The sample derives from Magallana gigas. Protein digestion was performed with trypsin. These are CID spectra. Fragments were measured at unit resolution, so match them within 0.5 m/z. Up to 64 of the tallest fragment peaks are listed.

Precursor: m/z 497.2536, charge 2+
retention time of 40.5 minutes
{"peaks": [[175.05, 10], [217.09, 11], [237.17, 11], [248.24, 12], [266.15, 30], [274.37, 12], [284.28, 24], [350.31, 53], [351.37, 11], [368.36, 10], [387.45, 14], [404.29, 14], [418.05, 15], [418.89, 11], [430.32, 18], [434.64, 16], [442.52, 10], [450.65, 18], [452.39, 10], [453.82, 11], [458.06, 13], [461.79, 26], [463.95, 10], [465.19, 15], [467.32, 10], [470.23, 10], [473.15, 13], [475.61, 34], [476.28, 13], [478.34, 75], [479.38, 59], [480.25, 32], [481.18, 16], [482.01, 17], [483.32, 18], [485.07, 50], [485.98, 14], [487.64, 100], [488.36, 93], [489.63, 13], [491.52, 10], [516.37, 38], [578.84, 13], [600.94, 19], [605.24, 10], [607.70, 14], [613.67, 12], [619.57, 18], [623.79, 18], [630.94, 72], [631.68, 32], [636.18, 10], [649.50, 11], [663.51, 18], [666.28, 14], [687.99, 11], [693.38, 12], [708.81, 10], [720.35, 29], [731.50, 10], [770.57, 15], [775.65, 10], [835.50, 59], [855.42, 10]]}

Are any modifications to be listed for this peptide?
Modifications to report: none.

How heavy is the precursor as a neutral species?
Subtract 1.00728 from the m/z and multiply the result by 2: 992.493 Da.

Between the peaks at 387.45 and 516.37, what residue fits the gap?
With a residue mass of 129.04, glutamate (E) matches the gap of 128.92.

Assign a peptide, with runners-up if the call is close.
- ASDGFEIVR, probability 0.99

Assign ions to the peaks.
175.05: y1 | 274.37: y2 or b3 | 387.45: y3 | 461.79: y8(2+) | 478.34: b5 | 488.36: p-H2O(2+) | 516.37: y4 | 663.51: y5 | 720.35: b7 or y6 | 835.50: y7